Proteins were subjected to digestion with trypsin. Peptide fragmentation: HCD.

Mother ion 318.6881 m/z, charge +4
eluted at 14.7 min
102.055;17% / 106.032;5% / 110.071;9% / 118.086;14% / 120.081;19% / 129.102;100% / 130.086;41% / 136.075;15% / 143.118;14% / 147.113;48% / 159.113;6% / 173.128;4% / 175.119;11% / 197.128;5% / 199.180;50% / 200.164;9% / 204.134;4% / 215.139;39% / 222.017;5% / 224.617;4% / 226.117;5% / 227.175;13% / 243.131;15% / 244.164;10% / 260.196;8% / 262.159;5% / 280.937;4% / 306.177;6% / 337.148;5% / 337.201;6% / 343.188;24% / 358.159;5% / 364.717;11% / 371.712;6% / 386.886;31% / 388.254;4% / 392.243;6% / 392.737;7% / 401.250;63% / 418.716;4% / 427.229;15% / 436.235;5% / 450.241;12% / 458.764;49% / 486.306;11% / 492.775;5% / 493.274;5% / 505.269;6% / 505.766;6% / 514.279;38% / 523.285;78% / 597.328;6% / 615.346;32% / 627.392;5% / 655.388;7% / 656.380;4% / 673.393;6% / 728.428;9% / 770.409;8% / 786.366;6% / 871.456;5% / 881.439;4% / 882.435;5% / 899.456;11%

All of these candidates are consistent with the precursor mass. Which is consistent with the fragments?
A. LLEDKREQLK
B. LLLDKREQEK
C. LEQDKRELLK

A: LLEDKREQLK. b and y ions that find a matching peak: 11 for A, 4 for B and 7 for C.

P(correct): 99%
Matched peaks: y1-H2O (129.10) | y8++ (523.29) | y6++ (401.25) | a2 (199.18) | y7++ (458.76) | y1 (147.11) | y1-NH3 (130.09) | LE-CO internal (215.14) | y8-H2O++ (514.28) | y9+++ (386.89) | imm(E) (102.06) | LE internal (243.13) | b2 (227.18) | y2 (260.20) | y6-NH3++ (392.74) | y5-H2O (655.39) | y5 (673.39) | y5++ (337.20) | y7+++ (306.18) | y6-H2O++ (392.24) | LED internal (358.16) | y3 (388.25)